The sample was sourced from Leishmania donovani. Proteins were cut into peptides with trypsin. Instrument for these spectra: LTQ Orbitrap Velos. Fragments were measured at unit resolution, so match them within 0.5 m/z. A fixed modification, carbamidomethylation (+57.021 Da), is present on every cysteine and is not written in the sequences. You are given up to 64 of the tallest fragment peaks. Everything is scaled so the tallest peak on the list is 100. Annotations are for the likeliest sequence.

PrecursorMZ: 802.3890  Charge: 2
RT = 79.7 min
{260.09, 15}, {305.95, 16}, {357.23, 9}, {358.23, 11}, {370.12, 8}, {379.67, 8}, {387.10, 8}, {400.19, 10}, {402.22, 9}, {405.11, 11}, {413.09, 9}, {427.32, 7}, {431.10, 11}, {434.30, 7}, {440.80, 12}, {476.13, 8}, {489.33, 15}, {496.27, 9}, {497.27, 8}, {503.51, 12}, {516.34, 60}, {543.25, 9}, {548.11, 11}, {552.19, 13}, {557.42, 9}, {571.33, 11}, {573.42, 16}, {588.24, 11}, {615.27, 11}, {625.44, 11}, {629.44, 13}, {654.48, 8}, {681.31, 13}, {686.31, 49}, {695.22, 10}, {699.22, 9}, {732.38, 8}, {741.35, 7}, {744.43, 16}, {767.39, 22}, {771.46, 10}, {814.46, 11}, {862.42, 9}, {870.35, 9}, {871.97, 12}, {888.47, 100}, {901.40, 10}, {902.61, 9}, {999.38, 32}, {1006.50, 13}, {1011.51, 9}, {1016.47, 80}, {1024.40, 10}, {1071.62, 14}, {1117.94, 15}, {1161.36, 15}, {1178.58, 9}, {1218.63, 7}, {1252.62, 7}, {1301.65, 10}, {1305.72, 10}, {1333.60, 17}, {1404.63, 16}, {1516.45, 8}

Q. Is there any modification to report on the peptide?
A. No modifications to list.

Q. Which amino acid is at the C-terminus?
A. The residue is arginine (R).

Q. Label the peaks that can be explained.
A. b3 260.09 | b4-H2O 357.23 | y3 402.22 | b5 489.33 | y4 516.34 | b6-NH3 571.33 | b6 588.24 | y11++ 615.27 | y5 629.44 | y6 686.31 | y8 888.47 | b9-NH3 901.40 | y9 1016.47

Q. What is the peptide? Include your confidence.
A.
* STADNVQSDGLNNLR (confident)

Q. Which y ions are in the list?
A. y3, y4, y5, y6, y8, y9 and y11.

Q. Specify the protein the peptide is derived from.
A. Ribosome production factor 2 homolog (CGC21_31435, A0A3S7WZF9), residues 286 to 300 (not unique: other genes encoding it, 1).

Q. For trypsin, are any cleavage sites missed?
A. No missed cleavages.

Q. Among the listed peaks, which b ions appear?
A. b3, b5 and b6.